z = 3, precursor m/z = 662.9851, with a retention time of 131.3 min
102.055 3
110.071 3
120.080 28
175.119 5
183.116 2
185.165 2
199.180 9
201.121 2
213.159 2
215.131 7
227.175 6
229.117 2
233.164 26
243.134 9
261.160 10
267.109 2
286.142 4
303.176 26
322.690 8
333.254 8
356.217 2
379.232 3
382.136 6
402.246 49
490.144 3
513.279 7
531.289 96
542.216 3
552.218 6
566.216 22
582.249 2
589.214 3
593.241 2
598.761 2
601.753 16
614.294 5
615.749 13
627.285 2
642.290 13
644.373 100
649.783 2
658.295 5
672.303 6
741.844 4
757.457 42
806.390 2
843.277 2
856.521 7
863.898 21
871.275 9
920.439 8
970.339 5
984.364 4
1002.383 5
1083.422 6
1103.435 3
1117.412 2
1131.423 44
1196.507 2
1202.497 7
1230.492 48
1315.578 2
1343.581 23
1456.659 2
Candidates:
  FLDEHPGGC[Methylthio]EVLLEVAGR | 99%
Modified residues: methylthio (MMTS) blocking on C9 | Intensity explained: 87% | Backbone bonds with an ion: 12 of 17 | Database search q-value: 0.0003 | Observed mass: 1985.933 Da | Order not fixed by the main ion series: E4-H5, P6-C9, A16-G17
Identified fragments: y1+ +R = 175.119; y3+ +AG = 303.176; y4+ +V = 402.246; y5+ +E = 531.289; y6+ +L = 644.373; y6++ = 322.690; y7+ +L = 757.457; y7++ = 379.232; y8+ +V = 856.521; y15++ = 806.390; y16++ +D = 863.898; y17++ +L = 920.439; b2+ +FL = 261.160; b5+ +DEH = 642.290; b9+ = 1002.383; b10+ +E = 1131.423; b10++ = 566.216; b11+ +V = 1230.492; b11++ = 615.749; b12+ +L = 1343.581; b13+ +L = 1456.659; y5-H2O+ = 513.279; b9-H2O+ = 984.364; a2+ = 233.164; a5+ = 614.294; a10+ = 1103.435; a11+ = 1202.497; a12+ = 1315.578; int VL-CO = 185.165; int LL-CO = 199.180; int VL = 213.159; int LL = 227.175; int LD = 229.117; int LE = 243.134; int EH = 267.109; int LLE = 356.217; int DEH = 382.136; int PGGC[Methylthio]E = 490.144; int PGGC[Methylthio]EV = 589.214; immonium E = 102.055; immonium H = 110.071; immonium F = 120.080

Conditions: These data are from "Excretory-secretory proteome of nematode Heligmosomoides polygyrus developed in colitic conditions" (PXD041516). The sample material stems from Heligmosomoides polygyrus bakeri. The study compares the excretory-secretory proteins of Heligmosomoides polygyrus bakeri fourth-stage larvae, males and females, that developed in mice with dextran sulphate sodium-induced colitis or in untreated control mice. Larvae were collected six days after infection, cultured by sex, and their secreted proteins identified by LC-MS/MS. Recorded for this sample: material: excretory-secretory products; time: L4 stage (6 days post infection). Protease used: trypsin. Note that the instrument was LTQ Orbitrap Elite.